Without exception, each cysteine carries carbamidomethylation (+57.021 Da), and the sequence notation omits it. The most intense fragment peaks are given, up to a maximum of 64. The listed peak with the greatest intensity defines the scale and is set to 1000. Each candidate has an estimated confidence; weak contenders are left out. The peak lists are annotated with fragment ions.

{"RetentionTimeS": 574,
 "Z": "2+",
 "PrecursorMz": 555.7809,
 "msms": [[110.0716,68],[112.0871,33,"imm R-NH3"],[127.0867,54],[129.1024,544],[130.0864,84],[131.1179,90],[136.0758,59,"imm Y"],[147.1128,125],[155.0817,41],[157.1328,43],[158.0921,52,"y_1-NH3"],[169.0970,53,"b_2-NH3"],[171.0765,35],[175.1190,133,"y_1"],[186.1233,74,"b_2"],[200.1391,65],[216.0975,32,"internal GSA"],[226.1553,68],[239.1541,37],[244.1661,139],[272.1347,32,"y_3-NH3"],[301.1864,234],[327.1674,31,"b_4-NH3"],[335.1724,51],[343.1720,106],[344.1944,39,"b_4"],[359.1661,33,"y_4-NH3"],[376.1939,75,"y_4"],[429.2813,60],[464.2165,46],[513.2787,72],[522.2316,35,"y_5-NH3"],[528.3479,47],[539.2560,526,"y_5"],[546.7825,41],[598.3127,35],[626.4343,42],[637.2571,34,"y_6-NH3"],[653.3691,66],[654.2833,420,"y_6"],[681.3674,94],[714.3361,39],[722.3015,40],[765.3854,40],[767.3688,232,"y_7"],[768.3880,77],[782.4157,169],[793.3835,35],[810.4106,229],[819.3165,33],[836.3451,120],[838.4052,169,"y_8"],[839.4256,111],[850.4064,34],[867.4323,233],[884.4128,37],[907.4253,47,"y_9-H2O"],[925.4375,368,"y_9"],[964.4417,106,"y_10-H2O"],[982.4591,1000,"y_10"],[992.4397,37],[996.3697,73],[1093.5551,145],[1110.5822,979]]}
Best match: KGSAIDYSGGR (confident)
Error: +0.6 ppm | Intensity explained: 43% | Bonds covered: 8 of 10 | Source protein: Protein disulfide-isomerase (LOC551435, A0A7M7SQD3) | Species: Apis mellifera | Observed mass: 1109.547 Da

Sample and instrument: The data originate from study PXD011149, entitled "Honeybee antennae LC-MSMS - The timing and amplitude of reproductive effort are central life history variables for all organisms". The material is from Apis mellifera. The digesting enzyme was trypsin. What were the spectra measured on? Q Exactive.